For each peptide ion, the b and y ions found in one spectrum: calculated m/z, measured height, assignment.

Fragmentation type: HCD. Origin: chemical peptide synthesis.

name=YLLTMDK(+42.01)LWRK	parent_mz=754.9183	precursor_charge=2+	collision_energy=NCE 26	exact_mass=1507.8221
Peak m/z & norm. int. & annotation \\
147.11 & 30 & y1 \\
277.15 & 699 & b2 \\
303.21 & 140 & y2 \\
390.24 & 130 & b3 \\
489.29 & 160 & y3 \\
491.29 & 90 & b4 \\
509.78 & 40 & y7^2 \\
560.30 & 330 & y8^2 \\
602.38 & 100 & y4 \\
616.84 & 999 & y9^2 \\
622.33 & 30 & b5 \\
673.39 & 260 & y10^2 \\
681.87 & 70 & b10^2 \\
737.35 & 100 & b6 \\
772.48 & 310 & y5 \\
887.51 & 270 & y6 \\
907.46 & 30 & b7 \\
1018.55 & 360 & y7 \\
1020.54 & 30 & b8 \\
1119.60 & 689 & y8 \\
1206.62 & 20 & b9 \\
1232.68 & 549 & y9 \\
1345.77 & 20 & y10 \\
1362.72 & 60 & b10 \\
END

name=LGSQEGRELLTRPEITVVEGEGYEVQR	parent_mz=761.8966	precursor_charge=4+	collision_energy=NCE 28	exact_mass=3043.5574
Peak m/z & norm. int. & annotation \\
171.11 & 20 & b2 \\
175.12 & 110 & y1 \\
303.18 & 120 & y2 \\
347.68 & 30 & y5^2 \\
402.25 & 180 & y3 \\
429.21 & 20 & b8^2 \\
469.22 & 20 & y8^2 \\
531.29 & 300 & y4 \\
533.74 & 30 & y9^2 \\
594.32 & 60 & b16^3 \\
670.87 & 20 & b12^2 \\
694.35 & 210 & y5 \\
751.37 & 649 & y6 \\
783.92 & 60 & b14^2 \\
784.41 & 40 & b22^3 \\
840.46 & 70 & b15^2 \\
857.41 & 20 & b8 \\
880.42 & 140 & y7 \\
890.98 & 380 & b16^2 \\
937.44 & 509 & y8 \\
940.52 & 999 & b17^2 \\
977.83 & 70 & y26^3 \\
990.05 & 549 & b18^2 \\
1054.57 & 280 & b19^2 \\
1066.48 & 260 & y9 \\
1083.08 & 220 & b20^2 \\
1083.58 & 250 & b10 \\
1147.60 & 90 & b21^2 \\
1165.55 & 50 & y10 \\
1176.11 & 160 & b22^2 \\
END

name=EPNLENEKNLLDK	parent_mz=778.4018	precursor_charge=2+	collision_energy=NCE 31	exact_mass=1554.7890
Peak m/z & norm. int. & annotation \\
147.11 & 454 & y1 \\
227.10 & 91 & b2 \\
262.14 & 999 & y2 \\
341.15 & 109 & b3 \\
375.22 & 454 & y3 \\
454.23 & 91 & b4 \\
488.31 & 182 & y4 \\
551.79 & 73 & y9^2 \\
583.27 & 54 & b5 \\
591.29 & 18 & b10^2 \\
602.35 & 309 & y5 \\
608.33 & 200 & y10^2 \\
665.35 & 254 & y11^2 \\
697.32 & 36 & b6 \\
713.88 & 545 & y12^2 \\
730.45 & 291 & y6 \\
826.36 & 36 & b7 \\
859.49 & 182 & y7 \\
973.53 & 599 & y8 \\
1102.57 & 581 & y9 \\
1181.58 & 36 & b10 \\
1215.66 & 145 & y10 \\
1294.66 & 36 & b11 \\
1329.70 & 145 & y11 \\
1409.69 & 36 & b12 \\
END

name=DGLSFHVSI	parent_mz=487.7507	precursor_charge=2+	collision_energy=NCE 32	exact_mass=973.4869
Peak m/z & norm. int. & annotation \\
110.07 & 410 & immonium H \\
132.10 & 490 & y1 \\
173.06 & 410 & b2 \\
219.13 & 400 & y2 \\
286.14 & 280 & b3 \\
373.17 & 380 & b4 \\
455.26 & 490 & y4 \\
602.33 & 240 & y5 \\
657.30 & 220 & b6 \\
689.36 & 999 & y6 \\
756.37 & 110 & b7 \\
802.45 & 110 & y7 \\
843.40 & 80 & b8 \\
END

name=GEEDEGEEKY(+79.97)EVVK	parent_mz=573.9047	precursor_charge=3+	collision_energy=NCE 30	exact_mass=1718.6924
Peak m/z & norm. int. & annotation \\
147.11 & 290 & y1 \\
187.07 & 699 & b2 \\
246.18 & 150 & y2 \\
316.11 & 50 & b3 \\
345.25 & 60 & y3 \\
423.21 & 50 & y6^2 \\
487.73 & 130 & y7^2 \\
552.25 & 70 & y8^2 \\
580.77 & 569 & y9^2 \\
645.29 & 310 & y10^2 \\
702.80 & 759 & y11^2 \\
717.32 & 140 & y5 \\
767.32 & 999 & y12^2 \\
974.46 & 50 & y7 \\
END

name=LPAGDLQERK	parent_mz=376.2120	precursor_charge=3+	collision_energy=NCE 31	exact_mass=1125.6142
Peak m/z & norm. int. & annotation \\
147.11 & 60 & y1 \\
152.11 & 100 & y2^2 \\
211.14 & 70 & b2 \\
280.66 & 40 & y4^2 \\
303.21 & 240 & y2 \\
337.20 & 460 & y5^2 \\
394.72 & 170 & y6^2 \\
423.23 & 569 & y7^2 \\
432.26 & 470 & y3 \\
454.23 & 140 & b5 \\
458.75 & 999 & y8^2 \\
507.27 & 450 & y9^2 \\
560.32 & 639 & y4 \\
673.40 & 470 & y5 \\
845.45 & 769 & y7 \\
916.48 & 779 & y8 \\
END

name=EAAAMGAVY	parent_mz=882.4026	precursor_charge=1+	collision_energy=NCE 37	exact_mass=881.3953
Peak m/z & norm. int. & annotation \\
182.08 & 90 & y1 \\
201.09 & 509 & b2 \\
272.12 & 999 & b3 \\
281.15 & 110 & y2 \\
343.16 & 310 & b4 \\
474.20 & 20 & b5 \\
531.22 & 120 & b6 \\
602.26 & 30 & b7 \\
END

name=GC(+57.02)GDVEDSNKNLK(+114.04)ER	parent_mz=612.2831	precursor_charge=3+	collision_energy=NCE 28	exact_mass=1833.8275
Peak m/z & norm. int. & annotation \\
175.12 & 20 & y1 \\
218.06 & 130 & b2 \\
304.16 & 10 & y2 \\
390.11 & 30 & b4 \\
489.18 & 20 & b5 \\
546.30 & 20 & y3 \\
551.80 & 50 & y8^2 \\
609.32 & 80 & y9^2 \\
659.38 & 10 & y4 \\
673.84 & 140 & y10^2 \\
723.37 & 170 & y11^2 \\
773.43 & 40 & y5 \\
780.88 & 130 & y12^2 \\
809.40 & 999 & y13^2 \\
1217.62 & 10 & y9 \\
END

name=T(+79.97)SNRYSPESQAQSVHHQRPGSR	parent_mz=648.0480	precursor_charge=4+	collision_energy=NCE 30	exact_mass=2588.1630
Peak m/z & norm. int. & annotation \\
175.12 & 30 & y1 \\
270.10 & 20 & b4^2 \\
350.70 & 20 & y6^2 \\
387.54 & 50 & y10^3 \\
416.23 & 50 & y4 \\
419.23 & 80 & y7^2 \\
430.23 & 60 & y11^3 \\
453.90 & 90 & y12^3 \\
487.76 & 140 & y8^2 \\
496.59 & 70 & y13^3 \\
525.60 & 140 & y14^3 \\
537.29 & 110 & y9^2 \\
580.81 & 539 & y10^2 \\
600.97 & 180 & y16^3 \\
644.83 & 789 & y11^2 \\
680.35 & 999 & y12^2 \\
744.38 & 230 & y13^2 \\
774.38 & 80 & y20^3 \\
787.90 & 460 & y14^2 \\
789.29 & 50 & b6 \\
803.39 & 110 & y21^3 \\
852.42 & 120 & y15^2 \\
900.95 & 110 & y16^2 \\
1015.39 & 30 & b8 \\
END

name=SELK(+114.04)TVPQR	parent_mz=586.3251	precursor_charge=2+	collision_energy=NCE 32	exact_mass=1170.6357
Peak m/z & norm. int. & annotation \\
175.12 & 90 & y1 \\
217.08 & 300 & b2 \\
303.18 & 30 & y2 \\
330.17 & 60 & b3 \\
400.23 & 889 & y3 \\
421.75 & 140 & y6^2 \\
478.29 & 280 & y7^2 \\
499.30 & 250 & y4 \\
572.30 & 70 & b4 \\
600.35 & 999 & y5 \\
673.35 & 30 & b5 \\
772.42 & 40 & b6 \\
842.48 & 340 & y6 \\
955.57 & 180 & y7 \\
END